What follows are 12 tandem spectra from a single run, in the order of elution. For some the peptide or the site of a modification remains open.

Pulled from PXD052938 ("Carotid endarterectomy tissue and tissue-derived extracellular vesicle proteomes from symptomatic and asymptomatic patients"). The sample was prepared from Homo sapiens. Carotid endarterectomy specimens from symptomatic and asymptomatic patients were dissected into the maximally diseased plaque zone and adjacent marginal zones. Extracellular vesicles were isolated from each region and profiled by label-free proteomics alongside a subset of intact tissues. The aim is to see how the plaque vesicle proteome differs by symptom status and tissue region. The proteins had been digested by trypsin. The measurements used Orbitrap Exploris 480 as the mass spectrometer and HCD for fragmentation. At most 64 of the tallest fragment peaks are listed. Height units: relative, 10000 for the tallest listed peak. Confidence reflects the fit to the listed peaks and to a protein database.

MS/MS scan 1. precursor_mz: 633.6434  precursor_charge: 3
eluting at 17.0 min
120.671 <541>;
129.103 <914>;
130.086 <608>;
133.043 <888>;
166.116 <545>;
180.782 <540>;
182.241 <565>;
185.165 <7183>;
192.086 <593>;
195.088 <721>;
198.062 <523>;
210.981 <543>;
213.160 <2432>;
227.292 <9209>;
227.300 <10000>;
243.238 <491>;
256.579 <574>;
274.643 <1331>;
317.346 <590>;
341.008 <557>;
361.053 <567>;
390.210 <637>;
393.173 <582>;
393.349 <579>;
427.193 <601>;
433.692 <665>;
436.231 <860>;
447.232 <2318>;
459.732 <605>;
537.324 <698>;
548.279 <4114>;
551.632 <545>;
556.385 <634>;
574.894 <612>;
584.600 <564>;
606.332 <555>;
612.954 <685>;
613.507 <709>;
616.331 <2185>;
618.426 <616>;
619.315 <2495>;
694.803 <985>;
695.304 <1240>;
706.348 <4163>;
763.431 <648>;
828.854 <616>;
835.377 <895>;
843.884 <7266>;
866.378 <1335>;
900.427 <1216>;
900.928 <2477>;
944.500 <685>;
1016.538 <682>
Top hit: VLGQLHGGPSSC(cam)SATGTNR
Certainty: confident
Peak identities: 843.884 -> y17++ | 185.165 -> a2 | 706.348 -> y7 | 548.279 -> y5 | 619.315 -> y6 | 900.928 -> y18++ 13C | 213.160 -> b2 | 447.232 -> y4 | 866.378 -> y8 | 274.643 -> y5++ | 695.304 -> y14++ 13C | 900.427 -> y18++ | 694.803 -> y14++ | 835.377 -> y17-NH3++ | 133.043 -> imm. C(cam) | 436.231 -> int(GQLH) | 195.088 -> int(HG) | 433.692 -> y8++ | 390.210 -> y3

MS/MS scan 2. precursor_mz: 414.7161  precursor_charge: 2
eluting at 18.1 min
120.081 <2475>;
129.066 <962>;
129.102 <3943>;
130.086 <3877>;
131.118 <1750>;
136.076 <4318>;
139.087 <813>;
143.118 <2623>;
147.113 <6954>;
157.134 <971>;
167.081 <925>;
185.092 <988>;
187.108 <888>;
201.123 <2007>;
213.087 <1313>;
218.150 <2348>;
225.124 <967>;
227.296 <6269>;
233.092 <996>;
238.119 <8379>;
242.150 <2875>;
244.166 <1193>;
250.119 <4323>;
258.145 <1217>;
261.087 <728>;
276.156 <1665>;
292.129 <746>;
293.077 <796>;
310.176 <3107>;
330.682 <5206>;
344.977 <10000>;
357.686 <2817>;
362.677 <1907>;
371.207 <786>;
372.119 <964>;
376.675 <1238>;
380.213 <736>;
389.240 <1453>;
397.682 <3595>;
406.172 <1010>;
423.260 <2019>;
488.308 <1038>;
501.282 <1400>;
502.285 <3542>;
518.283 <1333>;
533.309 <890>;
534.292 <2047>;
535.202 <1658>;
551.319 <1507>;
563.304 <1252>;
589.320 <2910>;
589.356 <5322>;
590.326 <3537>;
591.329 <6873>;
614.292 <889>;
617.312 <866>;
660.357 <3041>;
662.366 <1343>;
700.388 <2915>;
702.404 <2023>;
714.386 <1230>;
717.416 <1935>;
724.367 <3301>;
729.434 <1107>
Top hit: unidentified

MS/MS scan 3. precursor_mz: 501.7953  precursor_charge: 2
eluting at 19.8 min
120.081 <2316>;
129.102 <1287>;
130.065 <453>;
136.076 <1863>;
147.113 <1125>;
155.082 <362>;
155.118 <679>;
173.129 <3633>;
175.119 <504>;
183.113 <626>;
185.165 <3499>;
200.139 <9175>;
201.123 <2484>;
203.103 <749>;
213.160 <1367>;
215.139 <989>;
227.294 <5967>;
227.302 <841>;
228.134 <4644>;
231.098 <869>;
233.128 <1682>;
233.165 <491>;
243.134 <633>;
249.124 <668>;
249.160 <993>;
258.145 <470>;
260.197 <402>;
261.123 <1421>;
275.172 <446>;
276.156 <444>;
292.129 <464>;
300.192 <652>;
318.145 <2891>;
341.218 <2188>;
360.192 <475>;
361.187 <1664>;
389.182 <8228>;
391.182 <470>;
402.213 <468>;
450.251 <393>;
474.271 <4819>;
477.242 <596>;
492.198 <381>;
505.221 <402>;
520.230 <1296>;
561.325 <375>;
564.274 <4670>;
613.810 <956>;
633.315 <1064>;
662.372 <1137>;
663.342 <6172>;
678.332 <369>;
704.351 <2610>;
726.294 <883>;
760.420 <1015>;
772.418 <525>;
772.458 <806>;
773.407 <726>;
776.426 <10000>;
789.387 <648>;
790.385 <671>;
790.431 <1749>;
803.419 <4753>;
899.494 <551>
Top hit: LVQTAELTK
Certainty: probable
Peak identities: 185.165 -> a2 | 341.218 -> b3 | 790.431 -> y7 | 213.160 -> b2 | 129.102 -> y1-H2O | 662.372 -> y6 | 147.113 -> y1 | 773.407 -> y7-NH3 | 772.418 -> y7-H2O | 561.325 -> y5

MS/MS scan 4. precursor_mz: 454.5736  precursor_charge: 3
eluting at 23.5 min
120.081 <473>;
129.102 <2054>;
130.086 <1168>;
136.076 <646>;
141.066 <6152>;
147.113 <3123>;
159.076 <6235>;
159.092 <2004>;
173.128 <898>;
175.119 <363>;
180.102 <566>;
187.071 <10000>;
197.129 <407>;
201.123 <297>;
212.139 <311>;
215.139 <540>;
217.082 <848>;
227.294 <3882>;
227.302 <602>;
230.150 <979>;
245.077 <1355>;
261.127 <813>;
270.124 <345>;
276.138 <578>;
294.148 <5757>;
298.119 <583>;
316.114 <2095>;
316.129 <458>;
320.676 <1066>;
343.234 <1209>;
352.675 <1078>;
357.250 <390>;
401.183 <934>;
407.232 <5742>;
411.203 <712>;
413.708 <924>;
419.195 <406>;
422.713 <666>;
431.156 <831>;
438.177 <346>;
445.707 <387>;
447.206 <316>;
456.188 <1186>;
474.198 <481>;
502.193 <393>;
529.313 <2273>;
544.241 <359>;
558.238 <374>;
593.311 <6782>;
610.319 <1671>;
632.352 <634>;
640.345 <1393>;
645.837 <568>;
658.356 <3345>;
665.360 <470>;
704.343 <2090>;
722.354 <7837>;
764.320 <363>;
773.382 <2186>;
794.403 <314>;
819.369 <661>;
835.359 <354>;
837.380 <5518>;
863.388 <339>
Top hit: AAFERESDVPLK
Certainty: probable
Peak identities: 147.113 -> y1 | 704.343 -> b6 | 129.102 -> y1-H2O | 610.319 -> y10++ | 130.086 -> y1-NH3 | 352.675 -> b6++ | 401.183 -> b4-H2O | 645.837 -> y11++ | 120.081 -> imm. F | 419.195 -> b4 | 357.250 -> y3
Likely also present: ADEWLM(ox)K/2 at m/z 454.71, with 187.071 -> b2 | 294.148 -> y2 | 316.114 -> b3 | 407.232 -> y3 | 502.193 -> b4 | 593.311 -> y4 | 722.354 -> y5 | 837.380 -> y6

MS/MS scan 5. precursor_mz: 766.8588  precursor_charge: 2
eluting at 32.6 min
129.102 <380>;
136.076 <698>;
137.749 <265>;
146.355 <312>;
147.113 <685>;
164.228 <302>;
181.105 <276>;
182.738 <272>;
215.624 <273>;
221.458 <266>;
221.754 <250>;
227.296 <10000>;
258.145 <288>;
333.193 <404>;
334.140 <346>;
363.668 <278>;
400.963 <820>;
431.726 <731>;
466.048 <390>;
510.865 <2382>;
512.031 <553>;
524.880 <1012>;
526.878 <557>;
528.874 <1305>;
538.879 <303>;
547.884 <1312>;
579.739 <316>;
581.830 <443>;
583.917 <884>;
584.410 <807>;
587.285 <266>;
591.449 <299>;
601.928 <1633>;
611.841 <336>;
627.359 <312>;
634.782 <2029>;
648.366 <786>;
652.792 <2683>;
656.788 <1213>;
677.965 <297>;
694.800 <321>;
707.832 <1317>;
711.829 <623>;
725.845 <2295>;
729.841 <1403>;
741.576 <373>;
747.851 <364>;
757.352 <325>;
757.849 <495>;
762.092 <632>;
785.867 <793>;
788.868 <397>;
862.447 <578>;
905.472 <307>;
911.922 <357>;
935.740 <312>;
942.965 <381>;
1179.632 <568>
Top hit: none found

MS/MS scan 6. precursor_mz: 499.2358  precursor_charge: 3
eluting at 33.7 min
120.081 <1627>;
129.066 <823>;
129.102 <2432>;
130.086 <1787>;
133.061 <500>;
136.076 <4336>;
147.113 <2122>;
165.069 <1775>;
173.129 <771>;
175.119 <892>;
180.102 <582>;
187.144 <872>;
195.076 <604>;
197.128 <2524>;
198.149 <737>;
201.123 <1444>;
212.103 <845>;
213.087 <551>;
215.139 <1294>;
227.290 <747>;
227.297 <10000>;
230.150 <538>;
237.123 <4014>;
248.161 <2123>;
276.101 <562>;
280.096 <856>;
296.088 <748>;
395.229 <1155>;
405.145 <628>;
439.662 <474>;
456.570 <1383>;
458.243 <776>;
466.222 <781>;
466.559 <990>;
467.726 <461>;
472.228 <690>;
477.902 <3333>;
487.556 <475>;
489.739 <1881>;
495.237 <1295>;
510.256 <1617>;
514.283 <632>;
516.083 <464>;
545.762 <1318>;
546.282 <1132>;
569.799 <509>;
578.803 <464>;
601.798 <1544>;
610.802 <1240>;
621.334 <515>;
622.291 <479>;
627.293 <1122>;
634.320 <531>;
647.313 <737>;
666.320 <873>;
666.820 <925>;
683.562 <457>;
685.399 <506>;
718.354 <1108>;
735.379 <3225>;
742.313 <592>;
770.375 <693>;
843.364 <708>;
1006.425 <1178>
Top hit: M(ox)QELLM(ox)AHDFTK
Certainty: confident
Peak identities: 477.902 -> precursor-CH4SO+++ | 129.102 -> y1-H2O | 248.161 -> y2 | 147.113 -> y1 | 489.739 -> y8++ | 130.086 -> y1-NH3 | 120.081 -> imm. F | 510.256 -> y4 | 601.798 -> y10-H2O++ | 610.802 -> y10++ | 395.229 -> y3 | 546.282 -> y9++ | 718.354 -> y6 | 666.820 -> y11-NH3++ 13C | 666.320 -> y11-NH3++ | 212.103 -> b2-CH4SO | 647.313 -> y5 | 514.283 -> y9-CH4SO++ | 405.145 -> b3 | 276.101 -> b2 | 230.150 -> y2-H2O | 578.803 -> y10-CH4SO++

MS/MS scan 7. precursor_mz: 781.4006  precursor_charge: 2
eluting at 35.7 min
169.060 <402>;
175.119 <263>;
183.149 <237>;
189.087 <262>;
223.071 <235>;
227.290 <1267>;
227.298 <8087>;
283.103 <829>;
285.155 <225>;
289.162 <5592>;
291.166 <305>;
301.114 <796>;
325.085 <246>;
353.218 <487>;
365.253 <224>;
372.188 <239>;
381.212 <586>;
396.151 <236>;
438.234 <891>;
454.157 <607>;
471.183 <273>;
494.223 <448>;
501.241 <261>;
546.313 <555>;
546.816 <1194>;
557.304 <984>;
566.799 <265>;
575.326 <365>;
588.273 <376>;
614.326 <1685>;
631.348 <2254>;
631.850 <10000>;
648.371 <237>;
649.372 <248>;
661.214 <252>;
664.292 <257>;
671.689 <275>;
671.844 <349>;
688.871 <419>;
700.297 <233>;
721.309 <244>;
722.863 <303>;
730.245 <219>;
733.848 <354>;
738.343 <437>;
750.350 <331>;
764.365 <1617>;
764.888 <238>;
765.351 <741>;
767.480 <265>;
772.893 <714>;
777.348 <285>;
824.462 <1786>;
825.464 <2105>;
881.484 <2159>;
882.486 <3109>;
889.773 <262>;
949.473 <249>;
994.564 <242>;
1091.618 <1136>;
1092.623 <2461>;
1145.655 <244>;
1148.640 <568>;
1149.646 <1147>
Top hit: unassigned

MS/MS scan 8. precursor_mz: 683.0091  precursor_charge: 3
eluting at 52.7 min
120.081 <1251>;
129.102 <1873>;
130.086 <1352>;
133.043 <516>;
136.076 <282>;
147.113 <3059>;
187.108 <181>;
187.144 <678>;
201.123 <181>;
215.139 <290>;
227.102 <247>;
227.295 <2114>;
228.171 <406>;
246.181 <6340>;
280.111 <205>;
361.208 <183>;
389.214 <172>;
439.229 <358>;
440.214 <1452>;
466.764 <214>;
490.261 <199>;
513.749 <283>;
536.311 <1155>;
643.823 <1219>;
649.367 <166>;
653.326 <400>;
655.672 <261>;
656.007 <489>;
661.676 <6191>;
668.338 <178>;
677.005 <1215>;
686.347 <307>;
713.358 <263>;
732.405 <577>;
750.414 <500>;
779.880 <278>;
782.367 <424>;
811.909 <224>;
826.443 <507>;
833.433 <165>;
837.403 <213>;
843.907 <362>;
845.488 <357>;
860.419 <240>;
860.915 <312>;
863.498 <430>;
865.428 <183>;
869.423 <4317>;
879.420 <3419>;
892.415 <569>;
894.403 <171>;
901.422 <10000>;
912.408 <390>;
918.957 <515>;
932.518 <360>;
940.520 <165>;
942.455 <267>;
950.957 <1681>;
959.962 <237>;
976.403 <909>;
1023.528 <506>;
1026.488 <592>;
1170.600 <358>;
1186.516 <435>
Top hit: EAEREVM(ox)DLLREAQDVK
Certainty: probable
Peak identities: 901.422 -> b15++ | 246.181 -> y2 | 661.676 -> precursor-CH4SO+++ | 147.113 -> y1 | 129.102 -> y1-H2O | 950.957 -> b16++ | 130.086 -> y1-NH3 | 677.005 -> precursor-H2O+++ | 536.311 -> y9++ | 976.403 -> b8 | 892.415 -> b15-H2O++ | 228.171 -> y2-H2O | 912.408 -> b8-CH4SO | 843.907 -> b14++ | 779.880 -> b13++ | 361.208 -> y3 | 940.520 -> y8-H2O

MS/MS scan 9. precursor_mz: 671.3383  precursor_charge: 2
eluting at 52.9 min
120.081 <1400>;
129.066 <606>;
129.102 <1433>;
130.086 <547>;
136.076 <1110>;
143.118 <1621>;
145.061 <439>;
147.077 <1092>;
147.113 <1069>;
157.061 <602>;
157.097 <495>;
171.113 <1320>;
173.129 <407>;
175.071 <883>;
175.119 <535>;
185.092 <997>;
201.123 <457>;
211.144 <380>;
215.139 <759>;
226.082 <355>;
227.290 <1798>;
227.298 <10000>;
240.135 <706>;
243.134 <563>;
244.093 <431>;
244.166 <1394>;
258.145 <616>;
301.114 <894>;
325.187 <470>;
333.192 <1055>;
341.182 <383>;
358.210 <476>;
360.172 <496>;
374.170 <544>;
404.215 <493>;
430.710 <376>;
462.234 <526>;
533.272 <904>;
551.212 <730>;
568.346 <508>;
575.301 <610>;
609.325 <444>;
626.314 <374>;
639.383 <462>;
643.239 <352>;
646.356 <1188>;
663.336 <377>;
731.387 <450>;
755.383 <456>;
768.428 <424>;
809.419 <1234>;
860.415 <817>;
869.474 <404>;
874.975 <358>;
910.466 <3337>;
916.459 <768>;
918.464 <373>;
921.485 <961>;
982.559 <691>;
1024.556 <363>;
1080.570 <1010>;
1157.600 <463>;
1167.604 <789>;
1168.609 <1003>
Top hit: SSSGLTYIAEWK
Certainty: confident
Peak identities: 910.466 -> y7 | 129.102 -> y1-H2O | 646.356 -> y5 | 136.076 -> imm. Y | 147.077 -> a2 | 147.113 -> y1 | 333.192 -> y2 | 1080.570 -> y9 | 1168.609 -> y10 13C | 533.272 -> y4 | 301.114 -> b4-H2O | 175.071 -> b2 | 1167.604 -> y10 | 240.135 -> int(SGL-H2O) | 258.145 -> int(SGL) | 575.301 -> y10-H2O++ | 157.061 -> b2-H2O | 130.086 -> y1-NH3 | 462.234 -> y3 | 244.093 -> b3-H2O

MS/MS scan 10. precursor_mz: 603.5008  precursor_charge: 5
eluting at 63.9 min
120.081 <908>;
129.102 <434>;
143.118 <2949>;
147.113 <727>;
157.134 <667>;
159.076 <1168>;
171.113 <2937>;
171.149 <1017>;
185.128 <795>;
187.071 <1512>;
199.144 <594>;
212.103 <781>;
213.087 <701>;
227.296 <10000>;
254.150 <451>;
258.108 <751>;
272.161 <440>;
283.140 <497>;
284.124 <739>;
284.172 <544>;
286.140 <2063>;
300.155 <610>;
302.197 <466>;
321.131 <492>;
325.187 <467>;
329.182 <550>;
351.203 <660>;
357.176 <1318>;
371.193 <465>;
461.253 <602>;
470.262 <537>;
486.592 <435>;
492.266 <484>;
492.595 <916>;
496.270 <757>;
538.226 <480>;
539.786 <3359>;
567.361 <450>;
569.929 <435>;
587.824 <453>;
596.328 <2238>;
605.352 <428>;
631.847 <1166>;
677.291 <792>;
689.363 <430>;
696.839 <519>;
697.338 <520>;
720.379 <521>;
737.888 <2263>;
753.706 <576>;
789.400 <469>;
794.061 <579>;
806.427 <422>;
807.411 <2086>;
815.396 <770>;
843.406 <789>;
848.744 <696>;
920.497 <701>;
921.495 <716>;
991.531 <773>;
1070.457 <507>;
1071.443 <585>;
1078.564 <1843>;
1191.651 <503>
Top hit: no peptide assigned

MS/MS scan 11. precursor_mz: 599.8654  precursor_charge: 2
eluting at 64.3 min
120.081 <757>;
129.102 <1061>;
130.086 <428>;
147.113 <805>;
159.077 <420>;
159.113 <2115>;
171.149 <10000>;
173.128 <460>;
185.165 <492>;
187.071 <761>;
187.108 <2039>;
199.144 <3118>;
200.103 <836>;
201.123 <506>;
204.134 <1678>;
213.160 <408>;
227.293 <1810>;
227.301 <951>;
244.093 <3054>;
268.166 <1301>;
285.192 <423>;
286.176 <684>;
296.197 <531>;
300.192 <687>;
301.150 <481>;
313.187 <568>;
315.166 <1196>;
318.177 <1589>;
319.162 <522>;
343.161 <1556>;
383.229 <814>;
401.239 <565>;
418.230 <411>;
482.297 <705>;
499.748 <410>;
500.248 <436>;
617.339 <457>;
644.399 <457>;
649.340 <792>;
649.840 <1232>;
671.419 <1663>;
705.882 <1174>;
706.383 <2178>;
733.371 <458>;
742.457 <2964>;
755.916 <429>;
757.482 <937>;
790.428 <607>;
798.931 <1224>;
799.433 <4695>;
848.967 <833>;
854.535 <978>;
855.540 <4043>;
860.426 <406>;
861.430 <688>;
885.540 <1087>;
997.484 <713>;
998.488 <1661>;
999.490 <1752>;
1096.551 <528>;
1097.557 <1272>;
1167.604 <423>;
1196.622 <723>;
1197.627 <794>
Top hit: unknown
Several fragments fit a peptide of similar m/z: VVSVLTVVHQDWLNGK/3 at m/z 598.67, with 147.113 -> y1 | 199.144 -> b2 | 204.134 -> y2 | 286.176 -> b3 | 318.177 -> y3 | 617.339 -> y5 | 860.426 -> y7 | 997.484 -> y8 | 1096.551 -> y9

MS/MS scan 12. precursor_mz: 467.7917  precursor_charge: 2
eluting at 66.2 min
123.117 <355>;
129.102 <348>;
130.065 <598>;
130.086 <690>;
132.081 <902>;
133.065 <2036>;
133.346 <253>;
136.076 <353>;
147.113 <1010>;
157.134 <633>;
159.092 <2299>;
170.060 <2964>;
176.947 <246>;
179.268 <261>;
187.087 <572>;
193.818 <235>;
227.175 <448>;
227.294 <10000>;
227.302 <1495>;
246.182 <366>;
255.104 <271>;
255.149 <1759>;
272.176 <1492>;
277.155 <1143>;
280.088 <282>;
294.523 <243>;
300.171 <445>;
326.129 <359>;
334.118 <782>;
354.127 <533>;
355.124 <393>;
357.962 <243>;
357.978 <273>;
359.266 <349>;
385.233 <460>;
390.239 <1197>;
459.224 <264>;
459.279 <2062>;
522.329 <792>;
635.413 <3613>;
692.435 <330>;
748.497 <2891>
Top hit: WLLYLVK
Certainty: confident
Peak identities: 635.413 -> y5 | 748.497 -> y6 | 159.092 -> imm. W | 459.279 -> precursor-NH3++ | 272.176 -> a2 | 390.239 -> int(LLY) | 147.113 -> y1 | 522.329 -> y4 | 130.086 -> y1-NH3 | 300.171 -> b2 | 246.182 -> y2 | 136.076 -> imm. Y | 359.266 -> y3 | 129.102 -> y1-H2O